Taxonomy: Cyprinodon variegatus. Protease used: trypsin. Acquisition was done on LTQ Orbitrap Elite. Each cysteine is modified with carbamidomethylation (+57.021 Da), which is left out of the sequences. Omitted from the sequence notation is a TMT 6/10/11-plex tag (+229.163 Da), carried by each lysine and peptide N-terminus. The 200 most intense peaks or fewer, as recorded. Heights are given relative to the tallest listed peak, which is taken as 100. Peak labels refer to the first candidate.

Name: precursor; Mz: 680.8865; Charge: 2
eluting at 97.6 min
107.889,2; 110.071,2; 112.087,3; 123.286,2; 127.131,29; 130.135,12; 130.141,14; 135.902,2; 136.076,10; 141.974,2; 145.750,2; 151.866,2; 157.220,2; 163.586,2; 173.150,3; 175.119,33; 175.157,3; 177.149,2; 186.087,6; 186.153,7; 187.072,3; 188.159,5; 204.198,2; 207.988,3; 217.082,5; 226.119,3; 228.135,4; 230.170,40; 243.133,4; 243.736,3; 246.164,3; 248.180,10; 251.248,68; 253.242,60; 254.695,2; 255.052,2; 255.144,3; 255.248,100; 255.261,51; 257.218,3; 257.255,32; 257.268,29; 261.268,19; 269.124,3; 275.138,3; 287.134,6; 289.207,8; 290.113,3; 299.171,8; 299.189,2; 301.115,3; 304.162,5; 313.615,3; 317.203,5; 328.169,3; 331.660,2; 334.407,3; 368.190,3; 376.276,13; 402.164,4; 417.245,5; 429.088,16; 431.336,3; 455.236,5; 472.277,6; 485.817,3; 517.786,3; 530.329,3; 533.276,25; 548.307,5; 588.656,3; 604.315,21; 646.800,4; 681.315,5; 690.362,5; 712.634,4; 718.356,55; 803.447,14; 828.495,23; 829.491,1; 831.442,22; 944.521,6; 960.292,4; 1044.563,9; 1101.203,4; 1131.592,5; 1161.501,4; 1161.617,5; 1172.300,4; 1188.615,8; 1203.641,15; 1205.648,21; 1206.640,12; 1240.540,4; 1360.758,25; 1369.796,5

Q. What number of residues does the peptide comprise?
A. The peptide is 10 residues long.

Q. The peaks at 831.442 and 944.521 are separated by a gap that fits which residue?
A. Delta = 113.079; match: leucine or isoleucine (L/I) (residue mass 113.084).

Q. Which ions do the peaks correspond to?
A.
b5 718.36
intact tag 230.17
y1 175.12
reporter ion 127.13
b3 533.28
prec 1360.76
y7 828.50
b6 831.44
b4 604.32
a6 803.45
reporter ion 130.14
reporter ion 130.14
y9 1044.56
int ANL 299.17
a1 289.21
y2-NH3 287.13
b7 944.52
y3 417.25
b1 317.20
a5 690.36
y2 304.16
int TDAN 402.16
y4 530.33
int DAN 301.12
immonium R-NH3 112.09
y7 M+1 829.49

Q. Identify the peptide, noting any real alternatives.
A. STDANLILER (prob. 0.99)

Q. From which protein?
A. Single-stranded DNA binding protein 1 (A0A3Q2D3D5), residues 18 to 27.

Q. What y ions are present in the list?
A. y1, y2, y3, y4, y7 and y9.

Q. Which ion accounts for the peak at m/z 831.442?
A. The signal at m/z 831.442 corresponds to b6, namely the first 6 residues (STDANL), charge 1+.

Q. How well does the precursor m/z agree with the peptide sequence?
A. The deviation from the calculated m/z of 680.8853 is +1.7 ppm.